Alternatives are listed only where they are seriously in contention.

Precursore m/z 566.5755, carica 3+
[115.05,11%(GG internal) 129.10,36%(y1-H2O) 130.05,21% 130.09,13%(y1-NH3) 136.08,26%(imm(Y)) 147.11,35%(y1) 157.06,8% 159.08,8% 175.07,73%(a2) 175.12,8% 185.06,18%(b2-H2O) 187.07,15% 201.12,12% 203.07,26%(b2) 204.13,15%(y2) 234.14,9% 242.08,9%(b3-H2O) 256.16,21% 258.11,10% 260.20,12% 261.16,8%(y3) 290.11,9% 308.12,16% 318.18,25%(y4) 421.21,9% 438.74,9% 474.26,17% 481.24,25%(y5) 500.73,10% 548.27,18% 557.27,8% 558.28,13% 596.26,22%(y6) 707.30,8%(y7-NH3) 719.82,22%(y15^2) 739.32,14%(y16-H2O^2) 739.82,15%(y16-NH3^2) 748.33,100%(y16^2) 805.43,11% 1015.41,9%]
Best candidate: DSGGGRENGGSQDYGGGK (fairly confident)
Chemical formula: C65H100N24O30 | Monoisotopic mass: 1696.7037 Da | Share of listed intensity explained: 66% | Cleavages seen: 8 of 17 | Residues the ladder does not order: D1-S2, G4-Q12

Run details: In terms of species, the sample is from Marchantia polymorpha. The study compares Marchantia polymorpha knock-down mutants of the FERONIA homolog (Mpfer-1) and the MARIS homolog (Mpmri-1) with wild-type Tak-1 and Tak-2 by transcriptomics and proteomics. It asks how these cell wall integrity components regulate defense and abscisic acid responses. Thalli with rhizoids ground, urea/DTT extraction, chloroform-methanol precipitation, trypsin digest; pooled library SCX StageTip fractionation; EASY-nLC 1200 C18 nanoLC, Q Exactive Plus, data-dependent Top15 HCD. Experimental condition: run type: fraction series; material: thallus with rhizoids; pooled conditions: Tak-1, Tak-2, Mpfer-1, Mpmri-1; extract: strong cation exchange fractionation; fraction: SCX fraction 5. Digest: trypsin. The peptide ions were fragmented by HCD; the mass spectrometer was Q Exactive Plus.